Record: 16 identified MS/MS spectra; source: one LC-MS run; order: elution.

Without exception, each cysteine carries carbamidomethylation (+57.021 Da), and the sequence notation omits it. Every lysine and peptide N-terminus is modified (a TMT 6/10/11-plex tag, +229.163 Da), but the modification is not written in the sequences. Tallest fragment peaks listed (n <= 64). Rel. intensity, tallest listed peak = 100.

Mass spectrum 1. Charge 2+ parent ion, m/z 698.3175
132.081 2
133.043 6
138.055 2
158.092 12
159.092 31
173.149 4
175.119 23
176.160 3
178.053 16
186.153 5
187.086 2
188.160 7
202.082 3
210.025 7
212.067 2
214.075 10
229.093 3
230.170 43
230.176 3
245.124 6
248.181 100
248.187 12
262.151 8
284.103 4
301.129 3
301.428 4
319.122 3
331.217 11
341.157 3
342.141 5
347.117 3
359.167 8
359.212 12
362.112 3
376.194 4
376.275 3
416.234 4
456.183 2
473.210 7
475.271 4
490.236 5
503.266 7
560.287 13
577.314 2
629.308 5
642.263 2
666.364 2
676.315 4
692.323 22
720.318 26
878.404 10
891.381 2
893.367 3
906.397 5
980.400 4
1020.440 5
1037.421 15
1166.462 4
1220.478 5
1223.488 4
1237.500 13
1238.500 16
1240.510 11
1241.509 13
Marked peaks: 175.119 y1 +R | 262.151 y2 +S | 376.194 y3 +N | 490.236 y4 +N | 676.315 y5 +W | 893.367 y7 +GC | 980.400 y8 +S | 1037.421 y9 +G | 359.212 b1 +E | 416.234 b2 +G | 503.266 b3 +S | 560.287 b4 +G | 720.318 b5 +C | 906.397 b6 +W | 1020.440 b7 +N | 158.092 y1-17 | 245.124 y2-17 | 359.167 y3-17 | 473.210 y4-17 | 331.217 a1 | 475.271 a3 | 692.323 a5 | 878.404 a6 | 202.082 int GSG | 362.112 int GSGC | 133.043 imm(C(cam)) | 159.092 imm(W) | 230.170 cleaved tag
Proposed sequence: EGSGCWNNSR
Confidence in the match: high, 99%
Theoretical neutral mass: 1394.6200 Da
Error: +0.3 ppm
Backbone bonds with an ion: 9 of 9
From protein: Paraneoplastic antigen Ma2 homolog (Pnma2, Q8BHK0)
Taxon: Mus musculus

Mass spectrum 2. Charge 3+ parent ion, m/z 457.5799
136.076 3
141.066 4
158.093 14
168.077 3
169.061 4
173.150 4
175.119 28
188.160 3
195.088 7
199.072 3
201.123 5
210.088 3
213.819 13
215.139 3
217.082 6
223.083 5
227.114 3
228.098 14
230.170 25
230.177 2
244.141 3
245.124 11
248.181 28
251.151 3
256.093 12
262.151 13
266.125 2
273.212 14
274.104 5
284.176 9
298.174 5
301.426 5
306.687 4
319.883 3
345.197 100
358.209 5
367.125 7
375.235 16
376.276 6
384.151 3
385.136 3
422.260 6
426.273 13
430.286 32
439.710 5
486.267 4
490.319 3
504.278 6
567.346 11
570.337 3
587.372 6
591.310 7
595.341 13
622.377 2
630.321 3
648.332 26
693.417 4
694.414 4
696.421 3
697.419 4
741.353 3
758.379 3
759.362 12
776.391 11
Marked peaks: 175.119 y1 +R | 262.151 y2 +S | 375.235 y3 +L | 504.278 y4 +E | 591.310 y5 +S | 648.332 y6 +G | 776.391 y7 +Q | 345.197 b1 +D | 595.341 b3 +LH | 298.174 b3(2+) | 158.093 y1-17 | 244.141 y2-18 | 245.124 y2-17 | 358.209 y3-17 | 486.267 y4-18 | 630.321 y6-18 | 758.379 y7-18 | 759.362 y7-17 | 430.286 a2 | 567.346 a3 | 199.072 int SE-18 | 201.123 int LS | 217.082 int SE | 251.151 int LH | 256.093 int GSE-18 | 266.125 int HQ | 274.104 int GSE | 230.170 cleaved tag
Proposed sequence: DLHQGSELSR
Confidence in the match: high, 99%
Theoretical neutral mass: 1369.7153 Da
Error: +1.9 ppm
Backbone bonds with an ion: 8 of 9
From protein: Oxysterol-binding protein (Osbpl7, A2A716)
Taxon: Mus musculus

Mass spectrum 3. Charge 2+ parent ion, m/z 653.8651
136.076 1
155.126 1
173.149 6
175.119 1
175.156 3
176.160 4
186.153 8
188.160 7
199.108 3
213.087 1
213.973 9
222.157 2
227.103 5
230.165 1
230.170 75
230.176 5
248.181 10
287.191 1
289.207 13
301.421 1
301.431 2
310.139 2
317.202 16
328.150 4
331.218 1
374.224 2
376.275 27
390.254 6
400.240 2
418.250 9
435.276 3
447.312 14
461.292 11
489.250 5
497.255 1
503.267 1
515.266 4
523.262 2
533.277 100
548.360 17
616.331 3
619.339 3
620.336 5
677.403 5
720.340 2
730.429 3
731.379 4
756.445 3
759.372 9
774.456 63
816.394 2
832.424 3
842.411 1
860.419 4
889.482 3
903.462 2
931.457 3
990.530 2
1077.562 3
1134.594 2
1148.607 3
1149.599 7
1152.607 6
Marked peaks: 376.275 y1 +K | 447.312 y2 +A | 548.360 y3 +T | 677.403 y4 +E | 774.456 y5 +P | 889.482 y6 +D | 990.530 y7 +T | 317.202 b1 +S | 418.250 b2 +T | 533.277 b3 +D | 759.372 b5 +PE | 860.419 b6 +T | 931.457 b7 +A | 756.445 y5-18 | 400.240 b2-18 | 515.266 b3-18 | 842.411 b6-18 | 289.207 a1 | 390.254 a2 | 731.379 a5 | 832.424 a6 | 903.462 a7 | 199.108 int PE-28 | 213.087 int DP | 227.103 int PE | 310.139 int PET-18 | 328.150 int PET | 230.170 cleaved tag
Proposed sequence: STDPETAK
Confidence in the match: high, 99%
Theoretical neutral mass: 1305.7182 Da
Error: -1.9 ppm
Backbone bonds with an ion: 7 of 7
From protein: Protein PRRC2C (Prrc2c, Q3TLH4)
Taxon: Mus musculus

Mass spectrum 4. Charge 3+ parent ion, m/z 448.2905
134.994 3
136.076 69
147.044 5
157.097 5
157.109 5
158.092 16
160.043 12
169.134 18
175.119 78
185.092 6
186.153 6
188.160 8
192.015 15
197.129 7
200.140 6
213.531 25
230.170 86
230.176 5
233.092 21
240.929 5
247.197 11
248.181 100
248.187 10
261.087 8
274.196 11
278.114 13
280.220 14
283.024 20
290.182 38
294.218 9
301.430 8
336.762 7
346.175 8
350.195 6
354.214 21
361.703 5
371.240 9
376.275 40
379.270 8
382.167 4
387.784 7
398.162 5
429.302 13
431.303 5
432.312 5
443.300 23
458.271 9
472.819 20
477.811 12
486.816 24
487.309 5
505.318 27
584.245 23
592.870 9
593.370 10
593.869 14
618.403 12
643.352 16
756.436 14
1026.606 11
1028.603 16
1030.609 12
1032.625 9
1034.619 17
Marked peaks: 175.119 y1 +R | 371.240 y3 +PV | 458.271 y4 +S | 643.352 y6 +GQ | 756.436 y7 +I | 294.218 b1(2+) +K | 379.270 b3(2+) +IG | 443.300 b4(2+) +Q | 486.816 b5(2+) +S | 157.109 y1-18 | 158.092 y1-17 | 354.214 y3-17 | 477.811 b5-18(2+) | 230.170 cleaved tag
Proposed sequence: KIGQSPVR
Confidence in the match: high, 99%
Theoretical neutral mass: 1341.8498 Da
Error: -0.1 ppm
Backbone bonds with an ion: 6 of 7
From protein: Lambda-crystallin homolog (Cryl1, Q99KP3)
Taxon: Mus musculus

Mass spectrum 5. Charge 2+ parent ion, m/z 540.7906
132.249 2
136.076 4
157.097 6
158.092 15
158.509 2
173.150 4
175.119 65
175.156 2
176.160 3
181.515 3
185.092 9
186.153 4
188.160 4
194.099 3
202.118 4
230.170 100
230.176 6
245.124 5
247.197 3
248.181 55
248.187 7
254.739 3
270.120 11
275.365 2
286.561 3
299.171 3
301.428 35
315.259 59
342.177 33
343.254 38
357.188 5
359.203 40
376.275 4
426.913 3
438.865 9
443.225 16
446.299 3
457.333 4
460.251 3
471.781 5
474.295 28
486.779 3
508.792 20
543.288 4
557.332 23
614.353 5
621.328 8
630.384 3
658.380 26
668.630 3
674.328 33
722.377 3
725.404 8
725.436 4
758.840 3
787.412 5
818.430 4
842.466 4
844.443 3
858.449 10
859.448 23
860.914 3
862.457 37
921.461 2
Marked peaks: 175.119 y1 +R | 359.203 y3 +PS | 460.251 y4 +T | 343.254 b1 +I | 474.295 b2 +M | 621.328 b3 +M[Oxidation] | 722.377 b4 +T | 158.092 y1-17 | 245.124 y2-17 | 342.177 y3-17 | 443.225 y4-17 | 543.288 y5-64 | 674.328 y6-64 | 557.332 b3-64 | 658.380 b4-64 | 842.466 b6-64 | 315.259 a1 | 446.299 a2 | 508.792 prec-64(2+) | 230.170 cleaved tag
Proposed sequence: IMM[Oxidation]TPSR
Confidence in the match: fairly high, 95%
Theoretical neutral mass: 1079.5670 Da
Error: -0.4 ppm
Backbone bonds with an ion: 5 of 6
From protein: Immunoglobulin superfamily member 21 (Igsf21, Q7TNR6)
Taxon: Mus musculus

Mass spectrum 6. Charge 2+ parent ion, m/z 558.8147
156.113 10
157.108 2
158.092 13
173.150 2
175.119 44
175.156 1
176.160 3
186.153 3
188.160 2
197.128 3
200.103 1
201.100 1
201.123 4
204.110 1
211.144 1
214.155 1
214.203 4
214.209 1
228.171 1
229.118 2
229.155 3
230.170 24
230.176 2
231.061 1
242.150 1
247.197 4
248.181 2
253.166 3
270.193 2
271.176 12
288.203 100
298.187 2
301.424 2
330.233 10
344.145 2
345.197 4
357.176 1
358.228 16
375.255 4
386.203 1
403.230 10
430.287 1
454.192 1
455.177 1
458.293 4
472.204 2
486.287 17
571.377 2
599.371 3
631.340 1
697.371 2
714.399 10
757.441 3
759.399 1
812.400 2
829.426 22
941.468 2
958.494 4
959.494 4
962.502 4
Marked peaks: 175.119 y1 +R | 288.203 y2 +L | 403.230 y3 +D | 631.340 y5 +LD | 759.399 y6 +Q | 358.228 b1 +Q | 486.287 b2 +Q | 599.371 b3 +L | 714.399 b4 +D | 829.426 b5 +D | 157.108 y1-18 | 158.092 y1-17 | 270.193 y2-18 | 271.176 y2-17 | 386.203 y3-17 | 697.371 b4-17 | 812.400 b5-17 | 330.233 a1 | 458.293 a2 | 571.377 a3 | 201.123 int LD-28 | 214.155 int QL-28 | 229.118 int LD | 231.061 int DD | 242.150 int QL | 344.145 int LDD | 357.176 int QLD | 472.204 int QLDD | 230.170 cleaved tag
Proposed sequence: QQLDDLR
Confidence in the match: fairly high, 90%
Close rivals: QQLDDIR [very low, 10%]
The sequence fits with Ile and with Leu.
Theoretical neutral mass: 1115.6138 Da
Error: +1.0 ppm
Backbone bonds with an ion: 6 of 6

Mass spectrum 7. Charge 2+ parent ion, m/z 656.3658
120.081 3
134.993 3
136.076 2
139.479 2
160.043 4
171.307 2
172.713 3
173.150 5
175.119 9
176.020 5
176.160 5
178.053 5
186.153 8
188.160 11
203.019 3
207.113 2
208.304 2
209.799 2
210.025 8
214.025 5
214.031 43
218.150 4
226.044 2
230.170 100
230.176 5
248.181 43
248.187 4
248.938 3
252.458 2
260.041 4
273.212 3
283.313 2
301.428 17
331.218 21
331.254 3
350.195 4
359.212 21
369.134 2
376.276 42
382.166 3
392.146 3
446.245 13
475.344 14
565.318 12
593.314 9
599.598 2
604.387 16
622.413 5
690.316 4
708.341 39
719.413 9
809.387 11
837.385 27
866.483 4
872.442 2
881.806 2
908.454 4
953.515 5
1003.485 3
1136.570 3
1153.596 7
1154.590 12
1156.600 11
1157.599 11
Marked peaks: 376.276 y1 +K | 475.344 y2 +V | 604.387 y3 +E | 719.413 y4 +D | 866.483 y5 +F | 953.515 y6 +S | 359.212 b1 +E | 446.245 b2 +S | 593.314 b3 +F | 708.341 b4 +D | 837.385 b5 +E | 331.218 a1 | 565.318 a3 | 809.387 a5 | 392.146 int FDE | 120.081 imm(F) | 230.170 cleaved tag
Proposed sequence: ESFDEVK
Confidence in the match: high, 99%
Theoretical neutral mass: 1310.7124 Da
Error: +3.6 ppm
Backbone bonds with an ion: 6 of 6
From protein: GTP-binding protein Rhes (Rasd2, P63032)
Taxon: Mus musculus

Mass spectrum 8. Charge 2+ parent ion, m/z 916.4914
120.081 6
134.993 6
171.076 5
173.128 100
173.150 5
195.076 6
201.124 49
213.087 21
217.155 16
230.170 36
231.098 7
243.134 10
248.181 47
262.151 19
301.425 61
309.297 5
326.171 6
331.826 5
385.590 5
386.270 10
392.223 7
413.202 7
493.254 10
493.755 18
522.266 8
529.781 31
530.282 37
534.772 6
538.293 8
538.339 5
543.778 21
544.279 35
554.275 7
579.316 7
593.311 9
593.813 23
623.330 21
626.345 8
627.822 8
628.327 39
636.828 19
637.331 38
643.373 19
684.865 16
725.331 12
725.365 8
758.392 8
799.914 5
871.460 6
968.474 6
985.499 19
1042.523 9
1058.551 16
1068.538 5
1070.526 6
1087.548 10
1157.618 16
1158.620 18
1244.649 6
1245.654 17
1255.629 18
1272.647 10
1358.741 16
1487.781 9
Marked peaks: 217.155 y2 +VV | 386.270 b1 +R | 643.373 b3 +QE | 871.460 b6 +GNG | 985.499 b7 +N | 493.254 b7(2+) | 543.778 b8(2+) +T | 593.311 b9(2+) +V | 1272.647 b10 +S | 636.828 b10(2+) | 626.345 b3-17 | 968.474 b7-17 | 1068.538 b8-18 | 534.772 b8-18(2+) | 1255.629 b10-17 | 627.822 b10-18(2+) | 1244.649 a10 | 230.170 cleaved tag
Proposed sequence: RQEGNGNTVSIETVV
Confidence in the match: high, 99%
Theoretical neutral mass: 1830.9638 Da
Error: +2.4 ppm
Backbone bonds with an ion: 8 of 14

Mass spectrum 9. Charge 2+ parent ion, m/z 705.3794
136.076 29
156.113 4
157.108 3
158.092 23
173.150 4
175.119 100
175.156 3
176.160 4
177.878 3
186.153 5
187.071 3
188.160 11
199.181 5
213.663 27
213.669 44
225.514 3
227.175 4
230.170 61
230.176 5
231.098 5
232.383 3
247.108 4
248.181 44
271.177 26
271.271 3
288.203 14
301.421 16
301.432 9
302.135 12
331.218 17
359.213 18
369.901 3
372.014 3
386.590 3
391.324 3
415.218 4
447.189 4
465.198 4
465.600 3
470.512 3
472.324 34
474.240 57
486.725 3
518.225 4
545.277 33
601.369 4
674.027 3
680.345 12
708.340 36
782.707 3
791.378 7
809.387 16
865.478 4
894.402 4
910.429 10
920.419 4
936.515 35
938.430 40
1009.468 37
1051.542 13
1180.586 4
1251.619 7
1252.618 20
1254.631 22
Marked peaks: 175.119 y1 +R | 288.203 y2 +L | 472.324 y4 +AL | 601.369 y5 +E | 865.478 y7 +YT | 936.515 y8 +A | 1051.542 y9 +D | 359.213 b1 +E | 474.240 b2 +D | 545.277 b3 +A | 708.340 b4 +Y | 809.387 b5 +T | 938.430 b6 +E | 1009.468 b7 +A | 157.108 y1-18 | 158.092 y1-17 | 271.177 y2-17 | 791.378 b5-18 | 920.419 b6-18 | 331.218 a1 | 680.345 a4 | 910.429 a6 | 187.071 int DA | 199.181 int LL-28 | 227.175 int LL | 231.098 int TE | 302.135 int TEA | 415.218 int TEAL | 465.198 int AYTE | 136.076 imm(Y) | 230.170 cleaved tag
Proposed sequence: EDAYTEALLR
Confidence in the match: high, 99%
Theoretical neutral mass: 1408.7401 Da
Error: +2.9 ppm
Backbone bonds with an ion: 9 of 9
From protein: Protein KHNYN (Khnyn, Q80U38)
Taxon: Mus musculus

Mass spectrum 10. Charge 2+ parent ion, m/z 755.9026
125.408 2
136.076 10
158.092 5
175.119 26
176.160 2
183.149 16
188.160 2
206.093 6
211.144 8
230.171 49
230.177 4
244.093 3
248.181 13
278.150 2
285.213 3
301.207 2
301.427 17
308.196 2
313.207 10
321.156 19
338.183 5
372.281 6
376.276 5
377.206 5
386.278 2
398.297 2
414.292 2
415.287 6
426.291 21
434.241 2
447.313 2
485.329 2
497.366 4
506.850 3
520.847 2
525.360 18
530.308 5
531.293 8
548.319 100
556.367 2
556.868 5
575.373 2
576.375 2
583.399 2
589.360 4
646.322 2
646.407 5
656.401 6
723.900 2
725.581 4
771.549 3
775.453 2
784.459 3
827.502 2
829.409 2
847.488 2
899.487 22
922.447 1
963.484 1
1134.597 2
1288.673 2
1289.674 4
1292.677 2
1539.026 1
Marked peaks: 175.119 y1 +R | 338.183 y2 +Y | 548.319 y4 +PI | 922.447 y7 +MQD | 1134.597 y9 +LV | 377.206 b1 +M[Oxidation] | 589.360 b3 +LV | 963.484 b6 +MQD | 158.092 y1-17 | 321.156 y2-17 | 434.241 y3-17 | 530.308 y4-18 | 531.293 y4-17 | 646.322 y5-17 | 426.291 b2-64 | 525.360 b3-64 | 656.401 b4-64 | 784.459 b5-64 | 899.487 b6-64 | 723.900 prec-64(2+) | 136.076 imm(Y) | 230.171 cleaved tag
Proposed sequence: M[Oxidation]LVMQDPIYR
Confidence in the match: high, 99%
Theoretical neutral mass: 1509.7886 Da
Error: +1.3 ppm
Backbone bonds with an ion: 5 of 9
From protein: Carboxyl-terminal PDZ ligand of neuronal nitric oxide synthase protein (Nos1ap, Q9D3A8)
Taxon: Mus musculus

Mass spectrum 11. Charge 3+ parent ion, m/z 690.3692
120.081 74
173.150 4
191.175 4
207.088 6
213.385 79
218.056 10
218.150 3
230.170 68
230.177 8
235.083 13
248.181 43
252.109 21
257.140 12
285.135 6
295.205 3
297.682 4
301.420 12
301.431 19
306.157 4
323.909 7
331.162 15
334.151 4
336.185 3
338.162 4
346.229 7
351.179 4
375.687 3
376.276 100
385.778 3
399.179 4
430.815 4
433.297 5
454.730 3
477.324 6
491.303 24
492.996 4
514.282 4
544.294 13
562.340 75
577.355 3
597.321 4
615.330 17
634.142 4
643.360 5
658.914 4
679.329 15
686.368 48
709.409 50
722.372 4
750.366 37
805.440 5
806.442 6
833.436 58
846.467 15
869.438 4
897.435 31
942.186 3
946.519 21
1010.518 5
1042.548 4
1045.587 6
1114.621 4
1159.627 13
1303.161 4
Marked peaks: 376.276 y1 +K | 491.303 y2 +D | 562.340 y3 +A | 709.409 y4 +F | 846.467 y5 +H | 679.329 b4 | 750.366 b5 +A | 897.435 b6 +F | 1010.518 b7 +I | 1042.548 y7-17 | 514.282 b3-64 | 615.330 b4-64 | 686.368 b5-64 | 833.436 b6-64 | 946.519 b7-64 | 1045.587 b8-64 | 1159.627 b9-64 | 722.372 a5 | 869.438 a6 | 252.109 int NH | 257.140 int HF-28 | 285.135 int HF | 351.179 int VNH | 399.179 int NHF | 120.081 imm(F) | 230.170 cleaved tag
Proposed sequence: M[Oxidation]SNTAFIVNHFADK
Confidence in the match: high, 99%
Theoretical neutral mass: 2068.0817 Da
Error: +1.9 ppm
Backbone bonds with an ion: 9 of 13
From protein: Unconventional myosin-Vb (Myo5b, P21271)
Taxon: Mus musculus

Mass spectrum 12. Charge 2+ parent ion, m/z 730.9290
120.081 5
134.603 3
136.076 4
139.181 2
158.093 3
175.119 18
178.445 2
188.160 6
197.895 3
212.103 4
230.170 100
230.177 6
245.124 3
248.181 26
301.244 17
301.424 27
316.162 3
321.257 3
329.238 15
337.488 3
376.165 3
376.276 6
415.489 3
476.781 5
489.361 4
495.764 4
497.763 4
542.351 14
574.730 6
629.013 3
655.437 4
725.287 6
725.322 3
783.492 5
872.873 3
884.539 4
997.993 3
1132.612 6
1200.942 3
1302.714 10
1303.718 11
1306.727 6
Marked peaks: 175.119 y1 +R | 1132.612 y10 | 329.238 b1 +V | 542.351 b3 +VN | 655.437 b4 +I | 783.492 b5 +Q | 884.539 b6 +T | 158.093 y1-17 | 245.124 y2-17 | 376.165 y3-17 | 301.244 a1 | 230.170 cleaved tag
Proposed sequence: VVNIQTIAMSR
Confidence in the match: high, 99%
Theoretical neutral mass: 1459.8384 Da
Error: +3.5 ppm
Backbone bonds with an ion: 6 of 10

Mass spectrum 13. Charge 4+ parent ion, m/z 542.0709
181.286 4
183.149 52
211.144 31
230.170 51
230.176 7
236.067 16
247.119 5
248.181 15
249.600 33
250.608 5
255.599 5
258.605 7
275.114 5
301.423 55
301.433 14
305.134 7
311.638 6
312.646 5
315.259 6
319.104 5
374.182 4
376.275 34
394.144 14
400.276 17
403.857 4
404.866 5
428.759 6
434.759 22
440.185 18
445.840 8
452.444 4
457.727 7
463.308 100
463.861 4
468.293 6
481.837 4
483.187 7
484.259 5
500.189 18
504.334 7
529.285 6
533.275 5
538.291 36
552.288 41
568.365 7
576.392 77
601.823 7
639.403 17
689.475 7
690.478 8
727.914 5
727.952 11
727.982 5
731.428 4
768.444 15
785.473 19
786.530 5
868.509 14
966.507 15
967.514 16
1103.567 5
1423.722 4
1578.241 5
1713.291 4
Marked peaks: 376.275 y1 +K | 463.308 y2 +S | 576.392 y3 +L | 689.475 y4 +L | 786.530 y5 +P | 400.276 b2 +LG | 568.365 b4 +PA | 639.403 b5 +A | 768.444 b6 +E | 966.507 b8-64 | 1103.567 b9-64 | 315.259 a1 | 230.170 cleaved tag | 967.514 b8-64 13C
Proposed sequence: LGPAAEM[Oxidation]DHVIPLLSK
Confidence in the match: fairly high, 90%
Theoretical neutral mass: 2164.2332 Da
Error: +9.8 ppm
Backbone bonds with an ion: 9 of 15
From protein: Kalirin (Kalrn, A2CG49)
Taxon: Mus musculus

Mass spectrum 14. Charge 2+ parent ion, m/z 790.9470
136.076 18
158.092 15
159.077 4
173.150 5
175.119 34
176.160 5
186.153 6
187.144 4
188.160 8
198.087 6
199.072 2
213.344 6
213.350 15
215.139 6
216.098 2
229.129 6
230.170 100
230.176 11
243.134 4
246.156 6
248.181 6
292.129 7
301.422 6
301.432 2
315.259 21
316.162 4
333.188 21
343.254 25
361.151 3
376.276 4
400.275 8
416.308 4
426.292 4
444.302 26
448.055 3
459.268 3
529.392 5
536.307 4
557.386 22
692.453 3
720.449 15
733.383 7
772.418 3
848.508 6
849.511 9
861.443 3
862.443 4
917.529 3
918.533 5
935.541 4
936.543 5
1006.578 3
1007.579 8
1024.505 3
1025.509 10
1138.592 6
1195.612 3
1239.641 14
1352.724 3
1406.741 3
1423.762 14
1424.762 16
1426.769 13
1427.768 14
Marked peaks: 175.119 y1 +R | 246.156 y2 +A | 333.188 y3 +S | 733.383 y7 | 861.443 y8 +Q | 1024.505 y9 +Y | 343.254 b1 +L | 444.302 b2 +T | 557.386 b3 +L | 720.449 b4 +Y | 848.508 b5 +Q | 935.541 b6 +S | 1006.578 b7 +A | 158.092 y1-17 | 229.129 y2-17 | 316.162 y3-17 | 426.292 b2-18 | 917.529 b6-18 | 315.259 a1 | 416.308 a2 | 529.392 a3 | 692.453 a4 | 159.077 int SA | 187.144 int TL-28 | 198.087 int QS-18 | 215.139 int TL | 216.098 int QS | 243.134 int LE | 292.129 int YQ | 136.076 imm(Y) | 230.170 cleaved tag
Proposed sequence: LTLYQSALESAR
Confidence in the match: high, 99%
Theoretical neutral mass: 1579.8773 Da
Error: +1.4 ppm
Backbone bonds with an ion: 10 of 11
From protein: Coiled-coil and C2 domain-containing protein 1A (Cc2d1a, Q8K1A6)
Taxon: Mus musculus

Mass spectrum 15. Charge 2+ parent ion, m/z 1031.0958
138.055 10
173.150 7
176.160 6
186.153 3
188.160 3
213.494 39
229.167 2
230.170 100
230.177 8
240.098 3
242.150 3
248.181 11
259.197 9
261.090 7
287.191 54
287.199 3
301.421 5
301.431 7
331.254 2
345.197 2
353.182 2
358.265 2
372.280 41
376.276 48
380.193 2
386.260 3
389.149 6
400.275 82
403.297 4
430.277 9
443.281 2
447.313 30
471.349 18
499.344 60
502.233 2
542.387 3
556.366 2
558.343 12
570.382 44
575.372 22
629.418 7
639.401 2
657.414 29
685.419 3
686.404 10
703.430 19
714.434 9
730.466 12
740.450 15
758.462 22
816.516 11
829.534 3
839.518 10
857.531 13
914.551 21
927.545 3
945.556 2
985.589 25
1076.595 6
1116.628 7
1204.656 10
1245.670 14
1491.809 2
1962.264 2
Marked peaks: 376.276 y1 +K | 447.313 y2 +A | 575.372 y3 +Q | 703.430 y4 +Q | 816.516 y5 +I | 945.556 y6 +E | 1076.595 y7 +M | 1204.656 y9 +GA | 1491.809 y12 +STV | 287.191 b1 +G | 400.275 b2 +L | 499.344 b3 +V | 570.382 b4 +A | 657.414 b5 +S | 758.462 b6 +T | 857.531 b7 +V | 914.551 b8 +G | 985.589 b9 +A | 1116.628 b10 +M | 1245.670 b11 +E | 358.265 y1-18 | 558.343 y3-17 | 685.419 y4-18 | 686.404 y4-17 | 927.545 y6-18 | 639.401 b5-18 | 740.450 b6-18 | 839.518 b7-18 | 259.197 a1 | 372.280 a2 | 471.349 a3 | 542.387 a4 | 629.418 a5 | 730.466 a6 | 829.534 a7 | 242.150 int IQ | 261.090 int ME | 389.149 int GAME | 502.233 int MEIQ | 230.170 cleaved tag
Proposed sequence: GLVASTVGAMEIQQAK
Confidence in the match: high, 99%
Theoretical neutral mass: 2060.1706 Da
Error: +3.1 ppm
Backbone bonds with an ion: 15 of 15
From protein: Rho guanine nucleotide exchange factor 10 (Arhgef10, Q8C033)
Taxon: Mus musculus

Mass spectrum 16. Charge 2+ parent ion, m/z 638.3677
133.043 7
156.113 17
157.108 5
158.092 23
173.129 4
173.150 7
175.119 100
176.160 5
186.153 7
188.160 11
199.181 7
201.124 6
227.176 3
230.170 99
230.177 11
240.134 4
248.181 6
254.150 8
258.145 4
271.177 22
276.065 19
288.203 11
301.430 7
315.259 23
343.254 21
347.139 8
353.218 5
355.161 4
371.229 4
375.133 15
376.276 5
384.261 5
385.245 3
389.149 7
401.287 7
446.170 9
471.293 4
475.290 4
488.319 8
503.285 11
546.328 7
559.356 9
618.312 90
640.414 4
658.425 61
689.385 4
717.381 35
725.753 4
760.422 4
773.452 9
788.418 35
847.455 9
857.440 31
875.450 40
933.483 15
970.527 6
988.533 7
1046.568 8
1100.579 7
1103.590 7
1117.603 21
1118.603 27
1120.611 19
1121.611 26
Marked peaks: 175.119 y1 +R | 288.203 y2 +L | 401.287 y3 +L | 488.319 y4 +S | 559.356 y5 +A | 658.425 y6 +V | 773.452 y7 +D | 933.483 y8 +C | 343.254 b1 +L | 503.285 b2 +C | 618.312 b3 +D | 717.381 b4 +V | 788.418 b5 +A | 875.450 b6 +S | 988.533 b7 +L | 157.108 y1-18 | 158.092 y1-17 | 271.177 y2-17 | 384.261 y3-17 | 471.293 y4-17 | 640.414 y6-18 | 857.440 b6-18 | 970.527 b7-18 | 315.259 a1 | 475.290 a2 | 689.385 a4 | 760.422 a5 | 847.455 a6 | 173.129 int SL-28 | 199.181 int LL-28 | 201.124 int SL | 227.176 int LL | 240.134 int VAS-18 | 258.145 int VAS | 276.065 int CD | 371.229 int VASL | 375.133 int CDV | 385.245 int ASLL | 446.170 int CDVA | 133.043 imm(C(cam)) | 230.170 cleaved tag
Proposed sequence: LCDVASLLR
Confidence in the match: high, 99%
Theoretical neutral mass: 1274.7219 Da
Error: -0.9 ppm
Backbone bonds with an ion: 8 of 8
From protein: ELAV-like protein (Elavl2, B1AXZ5)
Taxon: Mus musculus

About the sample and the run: The biological material was derived from Mus musculus. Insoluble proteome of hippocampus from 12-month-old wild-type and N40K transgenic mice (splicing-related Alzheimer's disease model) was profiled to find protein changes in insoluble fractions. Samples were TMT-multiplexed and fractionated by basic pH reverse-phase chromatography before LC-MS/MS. Conditions of this sample: run type: fraction series; material: hippocampus; time: 12 months of age; extract: RIPA-insoluble fraction (8 M urea, 2% SDS); tmt mix: wild type and N40K transgenic; fraction: 25. The sample was digested using trypsin. MS2 spectra: HCD, acquired on Q Exactive HF.